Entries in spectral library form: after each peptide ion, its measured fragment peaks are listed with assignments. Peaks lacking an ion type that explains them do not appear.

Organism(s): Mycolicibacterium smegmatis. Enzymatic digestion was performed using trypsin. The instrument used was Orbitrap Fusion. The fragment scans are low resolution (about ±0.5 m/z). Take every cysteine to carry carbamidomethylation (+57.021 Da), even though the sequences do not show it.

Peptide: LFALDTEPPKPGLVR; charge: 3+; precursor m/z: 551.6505
120.21	23	imm(F)
157.15	13	y1-H2O
175.17	14	y1
233.20	50	a2
261.18	22	b2
332.20	15	b3
432.48	100	y8^2
541.35	24	y5
605.05	16	y11^2
661.68	14	y12^2
669.53	5	y6
697.12	23	y13^2
766.52	14	y7
767.49	5	y7+i
863.55	58	y8
864.55	28	y8+i
1208.73	6	y11
Probability: 0.99

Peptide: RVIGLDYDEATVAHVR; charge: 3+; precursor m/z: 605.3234
136.00	100	imm(Y)
175.11	52	y1
241.78	19	y4^2
274.28	11	y2
369.24	28	b3
398.36	12	a4
409.37	14	b7^2 or b4-NH3
411.30	27	y3
426.33	19	b4
432.94	14	y8-H2O^2
482.30	56	y4
483.20	14	y4+i
539.34	35	b5
581.37	58	y5
582.43	15	y5+i
599.42	12	parent-H2O^3
654.45	97	b6
655.42	23	b6+i
682.53	55	y6
753.47	51	y7
754.57	13	y7+i
800.47	10	b7-NH3
817.48	30	b7
818.37	12	b7+i
932.54	51	b8
933.46	17	b8+i
997.60	14	y9
1061.61	22	b9
1062.58	17	b9+i
Probability: 0.99

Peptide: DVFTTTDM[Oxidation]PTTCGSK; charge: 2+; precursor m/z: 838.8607
120.23	44	imm(F)
129.10	29	y1-H2O
147.19	17	y1
187.10	89	a2
215.15	69	b2
291.19	27	y3
362.13	27	b3
445.14	14	b4-H2O
451.17	24	y4
546.37	14	b5-H2O
552.31	28	y5
750.32	100	y7
751.35	15	y7+i
897.41	35	y8
1012.48	29	y9
1113.56	19	y10
1214.54	29	y11
1315.60	16	y12
Probability: 0.99